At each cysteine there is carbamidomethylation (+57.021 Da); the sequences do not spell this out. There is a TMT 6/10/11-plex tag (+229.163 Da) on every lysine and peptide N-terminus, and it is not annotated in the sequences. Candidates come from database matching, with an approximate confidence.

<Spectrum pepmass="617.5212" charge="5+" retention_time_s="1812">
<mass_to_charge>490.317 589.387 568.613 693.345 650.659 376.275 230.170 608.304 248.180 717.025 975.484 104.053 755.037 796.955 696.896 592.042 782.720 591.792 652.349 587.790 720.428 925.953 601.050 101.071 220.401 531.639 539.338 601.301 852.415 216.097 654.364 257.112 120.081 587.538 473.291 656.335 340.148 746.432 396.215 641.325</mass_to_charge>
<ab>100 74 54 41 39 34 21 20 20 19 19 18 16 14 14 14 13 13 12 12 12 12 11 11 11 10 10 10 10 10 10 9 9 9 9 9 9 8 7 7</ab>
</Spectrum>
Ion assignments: 376.275 = y1; 490.317 = y2; 589.387 = y3; 720.428 = y4; 652.349 = b4; 852.415 = b11++; 568.613 = b11+++; 925.953 = b12++; 975.484 = b13++; 650.659 = b13+++; 693.345 = b14+++; 717.025 = b15+++; 755.037 = b16+++; 473.291 = y2-NH3; 216.097 = int NT; 101.071 = imm. Q; 104.053 = imm. M; 120.081 = imm. F; 230.170 = tag ion
Top candidate: SAYTPHKDDDDFVQANTMVNK, secure
Mods: only the fixed ones; Monoisotopic mass: 3082.5638 Da; Explained intensity: 68%; Bond coverage: 11 of 20; Measured neutral mass: 3082.570 Da

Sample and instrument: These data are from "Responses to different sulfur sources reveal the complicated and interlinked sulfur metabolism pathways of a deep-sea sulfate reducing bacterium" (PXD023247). Sample origin: Oceanidesulfovibrio marinus. Recorded for this sample: run type: fraction series; strain: CS1; material: cells. The peptides come from proteins digested with trypsin. MS/MS on Q Exactive Plus, fragmentation by HCD.